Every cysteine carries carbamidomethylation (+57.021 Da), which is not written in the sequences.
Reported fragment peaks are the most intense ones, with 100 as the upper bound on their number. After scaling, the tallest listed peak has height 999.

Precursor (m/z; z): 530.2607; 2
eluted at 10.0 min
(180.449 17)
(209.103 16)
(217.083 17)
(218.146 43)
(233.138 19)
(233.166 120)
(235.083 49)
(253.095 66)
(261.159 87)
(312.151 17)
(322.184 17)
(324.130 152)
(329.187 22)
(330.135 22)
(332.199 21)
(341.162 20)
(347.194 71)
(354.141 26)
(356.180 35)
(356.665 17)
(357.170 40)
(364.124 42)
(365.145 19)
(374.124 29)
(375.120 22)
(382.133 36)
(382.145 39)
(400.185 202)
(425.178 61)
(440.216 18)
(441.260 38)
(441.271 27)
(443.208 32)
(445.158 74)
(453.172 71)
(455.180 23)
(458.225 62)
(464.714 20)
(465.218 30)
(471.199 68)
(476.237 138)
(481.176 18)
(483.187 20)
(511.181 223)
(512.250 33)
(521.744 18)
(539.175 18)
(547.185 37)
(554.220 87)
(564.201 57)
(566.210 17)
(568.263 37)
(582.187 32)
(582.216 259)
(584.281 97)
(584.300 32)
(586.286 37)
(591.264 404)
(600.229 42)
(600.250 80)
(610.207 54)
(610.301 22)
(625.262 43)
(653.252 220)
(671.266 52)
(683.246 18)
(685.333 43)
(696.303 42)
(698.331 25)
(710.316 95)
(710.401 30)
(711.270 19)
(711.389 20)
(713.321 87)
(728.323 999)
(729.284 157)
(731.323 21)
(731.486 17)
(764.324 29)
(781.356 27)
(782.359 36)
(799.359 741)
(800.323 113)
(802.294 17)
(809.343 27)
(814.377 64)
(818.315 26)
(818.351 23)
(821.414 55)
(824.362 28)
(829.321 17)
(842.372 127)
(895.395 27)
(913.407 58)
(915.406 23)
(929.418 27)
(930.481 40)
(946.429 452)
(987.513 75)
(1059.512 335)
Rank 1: LFAHDEEAK
Confidence in the match: 99%
Modified residues: none; Chemical formula: C47H70N12O16; Monoisotopic mass: 1058.5033 Da; Mass error: +3.4 ppm; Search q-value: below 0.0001; Residues the ladder does not order: none
Peak labels:
347.194: y3
476.237: y4
591.264: y5
728.323: y6
799.359: y7
400.185: y7^2+
946.429: y8
261.159: b2
332.199: b3
584.281: b5
713.321: b6
357.170: b6^2+
842.372: b7
913.407: b8
329.187: y3-18
458.225: y4-18
710.316: y6-18
781.356: y7-18
464.714: y8-18^2+
824.362: b7-18
895.395: b8-18
233.166: a2
685.333: a6
814.377: a7
521.744: p-17^2+
1059.512: p
209.103: internal AH
253.095: internal HD
324.130: internal AHD
445.158: internal DEEA
453.172: internal AHDE
471.199: internal FAHD
511.181: internal HDEE

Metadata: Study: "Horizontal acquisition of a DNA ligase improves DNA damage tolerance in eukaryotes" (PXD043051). Biological source: Adineta vaga. The sample: material: whole animal soluble protein extract. Digestion of the proteins employed trypsin. Run on timsTOF Pro.